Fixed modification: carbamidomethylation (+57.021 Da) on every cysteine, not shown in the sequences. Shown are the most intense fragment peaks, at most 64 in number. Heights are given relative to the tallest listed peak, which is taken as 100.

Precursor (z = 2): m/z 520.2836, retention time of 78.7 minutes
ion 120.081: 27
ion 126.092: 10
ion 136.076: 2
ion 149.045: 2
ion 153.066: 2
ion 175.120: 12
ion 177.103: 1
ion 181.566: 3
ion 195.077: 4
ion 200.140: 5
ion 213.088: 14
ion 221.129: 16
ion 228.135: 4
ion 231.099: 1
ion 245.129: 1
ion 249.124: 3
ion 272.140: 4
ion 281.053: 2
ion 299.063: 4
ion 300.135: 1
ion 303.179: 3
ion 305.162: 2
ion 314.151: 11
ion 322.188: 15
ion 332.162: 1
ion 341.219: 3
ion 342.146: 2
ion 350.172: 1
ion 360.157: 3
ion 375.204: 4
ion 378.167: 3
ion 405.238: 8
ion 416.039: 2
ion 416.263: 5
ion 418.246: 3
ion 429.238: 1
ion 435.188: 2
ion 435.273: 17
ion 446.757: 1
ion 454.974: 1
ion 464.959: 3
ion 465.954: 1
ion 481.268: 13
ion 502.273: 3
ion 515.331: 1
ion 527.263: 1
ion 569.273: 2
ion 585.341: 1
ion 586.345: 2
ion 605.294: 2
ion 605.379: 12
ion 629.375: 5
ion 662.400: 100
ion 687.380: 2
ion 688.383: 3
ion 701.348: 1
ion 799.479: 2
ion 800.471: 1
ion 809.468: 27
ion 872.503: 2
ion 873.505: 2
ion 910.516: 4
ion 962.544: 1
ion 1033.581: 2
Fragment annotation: y1 +R (175.12), y2 +F (322.19), y3 +L (435.27), y4 +K[Acetyl] (605.38), y5 +G (662.40), y6 +F (809.47), y6^2+ (405.24), y7 +T (910.52), b2 +[Acetyl]-ST (231.10), b3 +F (378.17), b4 +G (435.19), b5 +K[Acetyl] (605.29), y2-NH3 (305.16), y3-NH3 (418.25), y7-H2O^2+ (446.76), b2-H2O (213.09), b3-H2O (360.16), b6-NH3 (701.35), a3 (350.17), int. GK[Acetyl]-CO (200.14), int. TF-CO (221.13), int. GK[Acetyl] (228.14), int. TF (249.12), int. GK[Acetyl]L (341.22), int. FGK[Acetyl] (375.20), immonium F (120.08), immonium K(ac)-NH3 (126.09)
Candidate: [Acetyl]-STFGK[Acetyl]LFR - secure, 99%
Molecular formula: C49H74N12O13
Theoretical neutral mass: 1038.5498 Da
Cleavages seen: 7 of 7
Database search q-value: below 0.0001
Protein: Chorismate synthase ARO2 (ARO2, P28777)
Protein positions: 2-9
Observed mass: 1038.553 Da
Order taken from the database: none

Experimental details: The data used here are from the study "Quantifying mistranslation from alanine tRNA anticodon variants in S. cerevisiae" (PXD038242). In terms of species, the sample is from Saccharomyces cerevisiae. The digest was prepared with trypsin. These are HCD spectra acquired on Orbitrap Eclipse.